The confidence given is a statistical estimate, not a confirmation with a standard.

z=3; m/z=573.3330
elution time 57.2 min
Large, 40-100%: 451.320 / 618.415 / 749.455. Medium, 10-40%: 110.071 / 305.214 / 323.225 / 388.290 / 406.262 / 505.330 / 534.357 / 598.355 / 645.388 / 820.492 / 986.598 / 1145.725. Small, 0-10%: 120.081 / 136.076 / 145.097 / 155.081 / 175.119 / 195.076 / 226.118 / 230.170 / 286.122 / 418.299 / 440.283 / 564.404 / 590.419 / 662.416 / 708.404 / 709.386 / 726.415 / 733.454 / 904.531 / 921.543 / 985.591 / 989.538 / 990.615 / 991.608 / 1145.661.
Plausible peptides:
1. (tmtpro)-TVLMATAQM(ox)K(tmtpro) [99%]
Precursor error: +0.5 ppm
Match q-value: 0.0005
Measured neutral mass: 1716.977 Da
Annotated peaks: 305.214 = cleaved tag | 406.262 = b1 | 451.320 = y1 | 505.330 = b2 | 534.357 = y2-CH4SO | 590.419 = a3 | 598.355 = y2 | 618.415 = b3 | 662.416 = y3-CH4SO | 708.404 = y3-H2O | 709.386 = y3-NH3 | 726.415 = y3 | 733.454 = y4-CH4SO | 749.455 = b4 | 820.492 = b5 | 921.543 = b6

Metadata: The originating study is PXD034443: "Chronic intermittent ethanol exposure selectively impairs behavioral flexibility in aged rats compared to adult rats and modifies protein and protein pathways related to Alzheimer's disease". The biological material was derived from Rattus norvegicus. Sample conditions: material: hippocampus; time: young adult (8 weeks old at start); tmt mix: ethanol gavage and water gavage rats; fraction: 16. The peptides come from proteins digested with trypsin. Acquisition was done on Q Exactive HF.